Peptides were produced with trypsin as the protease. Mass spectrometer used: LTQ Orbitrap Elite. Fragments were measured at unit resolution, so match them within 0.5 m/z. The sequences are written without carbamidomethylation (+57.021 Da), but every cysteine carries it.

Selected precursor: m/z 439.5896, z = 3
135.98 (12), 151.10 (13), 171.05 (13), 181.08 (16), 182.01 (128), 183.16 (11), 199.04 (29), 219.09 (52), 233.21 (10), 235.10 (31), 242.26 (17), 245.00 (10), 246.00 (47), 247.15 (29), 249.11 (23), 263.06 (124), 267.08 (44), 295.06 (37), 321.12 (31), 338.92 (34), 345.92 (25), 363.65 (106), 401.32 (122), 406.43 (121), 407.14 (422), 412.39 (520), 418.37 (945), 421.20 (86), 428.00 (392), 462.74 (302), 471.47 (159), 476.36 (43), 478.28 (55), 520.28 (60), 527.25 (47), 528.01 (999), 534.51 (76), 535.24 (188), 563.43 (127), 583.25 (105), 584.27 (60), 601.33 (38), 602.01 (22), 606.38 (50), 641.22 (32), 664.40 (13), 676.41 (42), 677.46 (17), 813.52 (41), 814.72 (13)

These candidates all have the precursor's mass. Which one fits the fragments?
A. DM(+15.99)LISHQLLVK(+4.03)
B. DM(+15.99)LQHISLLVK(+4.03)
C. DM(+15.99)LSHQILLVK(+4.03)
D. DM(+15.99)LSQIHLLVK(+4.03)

Pick B, DM(+15.99)LQHISLLVK(+4.03).

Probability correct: 0.99
Peak assignments:
182.01  y3 2+
476.36  y4
563.43  y5
676.41  y6
338.92  y6 2+
813.52  y7
407.14  y7 2+
471.47  y8 2+
528.01  y9 2+
601.33  y10 2+
401.32  y10 3+
263.06  b2
641.22  b5
321.12  b5 2+
421.20  b7 2+
534.51  b9 2+
412.39  b7-H2O 2+
235.10  a2
677.46  y6 M+1
814.72  y7 M+1